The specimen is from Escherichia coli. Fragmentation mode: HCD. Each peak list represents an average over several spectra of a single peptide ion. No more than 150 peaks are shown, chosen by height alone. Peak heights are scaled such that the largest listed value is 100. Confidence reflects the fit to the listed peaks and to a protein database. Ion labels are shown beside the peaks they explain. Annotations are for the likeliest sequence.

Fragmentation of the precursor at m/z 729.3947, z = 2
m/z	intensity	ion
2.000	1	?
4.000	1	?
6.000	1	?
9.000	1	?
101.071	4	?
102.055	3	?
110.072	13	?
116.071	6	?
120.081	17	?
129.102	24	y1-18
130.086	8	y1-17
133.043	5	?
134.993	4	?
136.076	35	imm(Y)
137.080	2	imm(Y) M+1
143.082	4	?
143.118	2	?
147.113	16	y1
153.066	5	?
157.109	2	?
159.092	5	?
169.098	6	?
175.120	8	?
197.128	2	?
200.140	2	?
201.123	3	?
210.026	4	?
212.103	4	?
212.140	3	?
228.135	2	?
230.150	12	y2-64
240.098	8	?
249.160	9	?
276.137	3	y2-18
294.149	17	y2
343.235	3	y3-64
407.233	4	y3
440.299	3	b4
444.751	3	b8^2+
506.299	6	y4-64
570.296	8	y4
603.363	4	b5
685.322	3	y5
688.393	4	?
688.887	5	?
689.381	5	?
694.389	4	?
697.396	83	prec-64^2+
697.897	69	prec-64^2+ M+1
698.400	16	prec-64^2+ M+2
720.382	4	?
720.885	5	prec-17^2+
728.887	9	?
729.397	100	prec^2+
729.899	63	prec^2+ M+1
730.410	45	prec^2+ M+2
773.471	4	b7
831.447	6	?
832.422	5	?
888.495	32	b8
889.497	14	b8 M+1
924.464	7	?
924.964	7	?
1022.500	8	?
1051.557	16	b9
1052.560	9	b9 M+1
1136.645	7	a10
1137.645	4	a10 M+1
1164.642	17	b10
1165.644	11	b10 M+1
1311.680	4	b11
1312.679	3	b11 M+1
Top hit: RVALYGIDYLM(ox)K
ID confidence: 99%
Modifications: oxidation on M11 | Molecular formula: C67H108N16O18S | Intensity explained: 78% | Bond coverage: 7 of 11 | Stretches of unproven order: R1-L4, G6-I7